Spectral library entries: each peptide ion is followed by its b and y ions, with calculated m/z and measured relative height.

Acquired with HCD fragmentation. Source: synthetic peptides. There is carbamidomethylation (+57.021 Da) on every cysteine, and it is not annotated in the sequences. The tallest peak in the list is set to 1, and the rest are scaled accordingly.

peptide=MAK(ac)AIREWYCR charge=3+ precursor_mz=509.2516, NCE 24
- 175.119 (0.010) y1
- 203.085 (0.080) b2
- 357.210 (0.010) b6(2+)
- 373.190 (0.100) b3
- 444.228 (0.020) b4
- 485.222 (0.060) y6(2+)
- 498.213 (0.030) y3
- 541.764 (0.100) y7(2+)
- 577.282 (0.440) y8(2+)
- 662.335 (0.830) y9(2+)
- 684.292 (0.010) y4
- 697.854 (1.000) y10(2+)
- 813.335 (0.010) y5

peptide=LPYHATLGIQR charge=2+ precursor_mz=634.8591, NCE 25
- 175.119 (0.070) y1
- 211.144 (0.160) b2
- 303.178 (0.020) y2
- 374.207 (0.070) b3
- 416.262 (0.010) y3
- 448.259 (0.410) y8(2+)
- 473.283 (0.120) y4
- 511.266 (0.190) b4
- 529.791 (0.390) y9(2+)
- 578.317 (1.000) y10(2+)
- 582.303 (0.130) b5
- 586.367 (0.070) y5
- 683.351 (0.050) b6
- 687.415 (0.250) y6
- 758.452 (0.460) y7
- 796.435 (0.050) b7
- 853.457 (0.020) b8
- 895.511 (0.280) y8
- 966.541 (0.020) b9
- 1058.574 (0.240) y9
- 1094.599 (0.030) b10
- 1155.627 (0.030) y10

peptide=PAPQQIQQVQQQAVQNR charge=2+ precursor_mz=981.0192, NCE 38
- 169.097 (0.350) b2
- 175.119 (0.620) y1
- 289.162 (0.260) y2
- 394.208 (0.210) b4
- 417.220 (0.470) y3
- 516.289 (0.300) y4
- 522.267 (0.230) b5
- 587.326 (0.450) y5
- 715.385 (0.340) y6
- 843.443 (0.450) y7
- 971.502 (0.820) y8
- 1070.570 (0.690) y9
- 1198.629 (0.720) y10
- 1326.687 (1.000) y11
- 1439.771 (0.430) y12
- 1567.830 (0.260) y13
- 1792.941 (0.060) y15

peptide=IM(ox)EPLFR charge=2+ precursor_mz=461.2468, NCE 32
- 175.119 (0.120) y1
- 261.127 (0.160) b2
- 266.666 (0.060) y4(2+)
- 322.187 (0.060) y2
- 390.169 (0.040) b3
- 404.705 (0.030) y6(2+)
- 435.271 (0.040) y3
- 532.324 (1.000) y4
- 661.367 (0.640) y5
- 808.402 (0.270) y6

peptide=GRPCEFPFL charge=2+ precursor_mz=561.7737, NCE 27
- 132.102 (0.110) y1
- 214.130 (0.070) b2
- 279.170 (0.070) y2
- 300.632 (0.020) b5(2+)
- 374.166 (0.160) b6(2+)
- 376.223 (0.490) y3
- 422.692 (0.720) b7(2+)
- 496.226 (0.270) b8(2+)
- 523.292 (0.060) y4
- 600.256 (0.160) b5
- 747.324 (1.000) b6
- 844.377 (0.020) b7
- 909.417 (0.070) y7
- 991.445 (0.280) b8

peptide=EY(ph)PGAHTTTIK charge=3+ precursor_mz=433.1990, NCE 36
- 147.113 (1.000) y1
- 260.197 (0.270) y2
- 350.703 (0.180) y6(2+)
- 361.245 (0.170) y3
- 373.080 (0.130) b2
- 386.222 (0.020) y7(2+)
- 414.732 (0.170) y8(2+)
- 462.292 (0.190) y4
- 463.259 (0.320) y9(2+)
- 563.340 (0.350) y5
- 700.399 (0.170) y6
- 735.250 (0.020) b6
- 771.436 (0.060) y7
- 828.457 (0.180) y8

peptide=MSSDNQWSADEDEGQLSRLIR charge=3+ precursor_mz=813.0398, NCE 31
- 175.119 (0.150) y1
- 219.080 (0.100) b2
- 288.203 (0.020) y2
- 401.287 (0.030) y3
- 421.139 (0.050) b4
- 471.796 (0.110) y8(2+)
- 535.182 (0.070) b5
- 536.317 (0.390) y9(2+)
- 593.831 (0.080) y10(2+)
- 658.352 (0.370) y11(2+)
- 663.240 (0.040) b6
- 715.865 (0.170) y12(2+)
- 751.384 (0.280) y13(2+)
- 794.900 (1.000) y14(2+)
- 849.320 (0.010) b7
- 887.940 (0.910) y15(2+)
- 942.584 (0.030) y8
- 951.969 (0.150) y16(2+)
- 1008.990 (0.210) y17(2+)
- 1066.504 (0.100) y18(2+)
- 1071.627 (0.050) y9
- 1110.020 (0.190) y19(2+)
- 1153.536 (0.170) y20(2+)
- 1315.696 (0.010) y11

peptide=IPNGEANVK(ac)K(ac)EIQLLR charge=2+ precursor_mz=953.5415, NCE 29
- 175.119 (0.150) y1
- 211.144 (0.070) b2
- 288.203 (0.080) y2
- 325.187 (0.040) b3
- 382.208 (0.030) b4
- 401.287 (0.110) y3
- 483.256 (0.050) b9(2+)
- 511.251 (0.110) b5
- 529.346 (0.190) y4
- 582.288 (0.080) b6
- 642.430 (0.150) y5
- 696.331 (0.070) b7
- 771.472 (0.210) y6
- 791.452 (0.020) y13(2+)
- 795.400 (0.080) b8
- 848.473 (0.040) y14(2+)
- 896.999 (1.000) y15(2+)
- 941.578 (0.330) y7
- 965.505 (0.050) b9
- 1111.683 (0.570) y8
- 1135.611 (0.010) b10
- 1210.752 (0.200) y9
- 1264.653 (0.060) b11
- 1324.795 (0.320) y10
- 1377.737 (0.030) b12
- 1395.832 (0.260) y11
- 1505.796 (0.020) b13
- 1524.874 (0.060) y12
- 1581.896 (0.110) y13
- 1618.880 (0.020) b14
- 1695.939 (0.130) y14
- 1792.992 (0.020) y15